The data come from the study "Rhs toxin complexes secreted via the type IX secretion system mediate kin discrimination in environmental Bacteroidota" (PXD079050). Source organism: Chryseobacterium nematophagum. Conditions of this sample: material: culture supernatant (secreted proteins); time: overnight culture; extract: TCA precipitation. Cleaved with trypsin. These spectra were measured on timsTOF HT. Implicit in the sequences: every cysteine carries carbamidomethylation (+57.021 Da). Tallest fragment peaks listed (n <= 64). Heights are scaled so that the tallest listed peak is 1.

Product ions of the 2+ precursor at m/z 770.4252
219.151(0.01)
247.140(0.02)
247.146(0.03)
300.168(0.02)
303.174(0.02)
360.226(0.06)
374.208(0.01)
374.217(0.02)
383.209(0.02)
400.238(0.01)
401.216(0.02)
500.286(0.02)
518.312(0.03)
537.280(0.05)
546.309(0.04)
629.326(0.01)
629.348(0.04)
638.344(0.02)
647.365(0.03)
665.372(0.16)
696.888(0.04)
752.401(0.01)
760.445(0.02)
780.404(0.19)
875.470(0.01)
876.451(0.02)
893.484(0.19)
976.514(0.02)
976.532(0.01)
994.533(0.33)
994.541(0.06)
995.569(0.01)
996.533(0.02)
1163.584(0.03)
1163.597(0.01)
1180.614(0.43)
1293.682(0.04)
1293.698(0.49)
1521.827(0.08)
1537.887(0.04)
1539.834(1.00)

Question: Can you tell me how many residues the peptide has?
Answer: Number of residues: 13.

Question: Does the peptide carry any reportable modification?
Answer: The answer is no.

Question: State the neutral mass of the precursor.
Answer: 1538.836 Da, obtained as 2 × (m/z − 1.00728).

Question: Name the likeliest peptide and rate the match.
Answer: {"FVLWTIDKYAGAR": "almost certain, 99%"}

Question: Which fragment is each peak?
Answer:
mz,ion
219.151,a2
247.146,b2
303.174,y3
360.226,b3
374.217,y4
500.286,internal-VLWT
518.312,a4
537.280,y5
546.309,b4
629.348,b5-H2O
638.344,y11-H2O++
647.365,b5
665.372,y6
696.888,y12++
760.445,b6
780.404,y7
875.470,b7
876.451,y8-NH3
893.484,y8
976.514,y9-H2O
994.533,y9
1163.584,y10-NH3
1180.614,y10
1293.698,y11
1539.834,p